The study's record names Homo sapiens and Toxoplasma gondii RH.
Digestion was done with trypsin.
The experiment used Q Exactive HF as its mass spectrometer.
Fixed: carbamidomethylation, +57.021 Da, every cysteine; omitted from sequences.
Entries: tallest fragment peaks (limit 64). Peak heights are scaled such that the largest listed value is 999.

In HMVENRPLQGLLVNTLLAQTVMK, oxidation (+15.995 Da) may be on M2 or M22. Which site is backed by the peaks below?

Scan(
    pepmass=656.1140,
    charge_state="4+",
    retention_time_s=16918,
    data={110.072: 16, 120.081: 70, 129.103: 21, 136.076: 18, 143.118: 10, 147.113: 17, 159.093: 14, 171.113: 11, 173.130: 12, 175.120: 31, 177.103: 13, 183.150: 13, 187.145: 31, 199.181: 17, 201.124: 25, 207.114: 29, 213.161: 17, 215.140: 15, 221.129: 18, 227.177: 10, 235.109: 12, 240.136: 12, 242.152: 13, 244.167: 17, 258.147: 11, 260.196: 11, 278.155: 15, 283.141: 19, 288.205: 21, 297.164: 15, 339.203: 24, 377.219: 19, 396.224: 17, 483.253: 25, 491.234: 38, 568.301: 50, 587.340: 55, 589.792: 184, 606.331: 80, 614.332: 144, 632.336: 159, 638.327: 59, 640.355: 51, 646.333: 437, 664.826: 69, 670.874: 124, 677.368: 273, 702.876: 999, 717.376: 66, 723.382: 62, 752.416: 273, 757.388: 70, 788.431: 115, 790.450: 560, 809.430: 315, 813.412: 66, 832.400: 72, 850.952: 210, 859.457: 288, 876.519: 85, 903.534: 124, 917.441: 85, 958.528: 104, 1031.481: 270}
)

The modified site is M2, giving HM[Oxidation]VENRPLQGLLVNTLLAQTVMK. Placement on M2 fits b(11)²⁺ at 646.333, b(12)²⁺ at 702.876 and y(7) at 790.450; placement on M22 does not.

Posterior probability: 0.99
Fragment ions: 110.07 imm. H; 129.10 y(1)-H2O; 143.12 internal GL-CO; 147.11 y(1); 171.11 internal GL; 173.13 internal TV-CO; 187.15 internal TL-CO; 199.18 internal LL-CO; 201.12 internal TV; 213.16 internal LV; 215.14 internal TL; 227.18 internal LL; 242.15 internal LQ; 278.16 y(2); 339.20 internal PLQ; 377.22 y(3); 396.22 internal PLQG; 589.79 b(10)²⁺; 606.33 y(5); 646.33 b(11)²⁺; 677.37 y(6); 702.88 b(12)²⁺; 752.42 b(13)²⁺; 790.45 y(7); 809.43 b(14)²⁺; 850.95 b(15)-H2O²⁺; 903.53 y(8)